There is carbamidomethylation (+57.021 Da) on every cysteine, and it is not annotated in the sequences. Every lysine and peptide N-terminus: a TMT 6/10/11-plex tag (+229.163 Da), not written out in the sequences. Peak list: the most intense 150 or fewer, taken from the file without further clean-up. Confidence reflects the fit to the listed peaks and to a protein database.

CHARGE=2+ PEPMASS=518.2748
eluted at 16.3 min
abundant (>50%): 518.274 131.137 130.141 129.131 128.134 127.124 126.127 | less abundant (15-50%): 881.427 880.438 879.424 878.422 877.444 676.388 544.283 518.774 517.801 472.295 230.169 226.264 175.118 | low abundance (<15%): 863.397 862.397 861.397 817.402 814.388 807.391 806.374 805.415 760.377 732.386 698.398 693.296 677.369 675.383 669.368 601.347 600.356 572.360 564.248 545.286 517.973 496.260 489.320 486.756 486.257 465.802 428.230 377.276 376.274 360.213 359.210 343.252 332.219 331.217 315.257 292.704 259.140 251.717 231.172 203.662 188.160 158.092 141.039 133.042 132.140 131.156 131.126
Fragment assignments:
126.127  reporter
127.124  reporter
128.134  reporter
129.131  reporter
130.141  reporter
131.137  reporter
132.140  reporter isotope
133.042  imm C(cam)
158.092  y1-NH3
175.118  y1
230.169  intact tag
231.172  intact tag isotope
259.140  y2-NH3
315.257  a1
343.252  b1
472.295  b2
518.274  precursor++
518.774  precursor++ isotope
564.248  y5
572.360  a4
600.356  b4
693.296  y6
732.386  a5
760.377  b5
Top candidate: LEGACTR - 0.98
Molecular formula: C39[13C]4H75N12[15N]O14S
Precursor mass error: -3.0 ppm
Matched intensity: 66%
Bonds covered: 5 of 6
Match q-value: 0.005
Neutral mass: 1034.535 Da

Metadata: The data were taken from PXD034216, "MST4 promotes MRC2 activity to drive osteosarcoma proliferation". The sample is from Homo sapiens. Sample conditions: strain: SaOS-2; material: osteosarcoma cells; tmt mix: MST4 overexpression and empty vector control, three replicates each. Enzyme used for proteolysis: trypsin. Instrument: Orbitrap Fusion, HCD.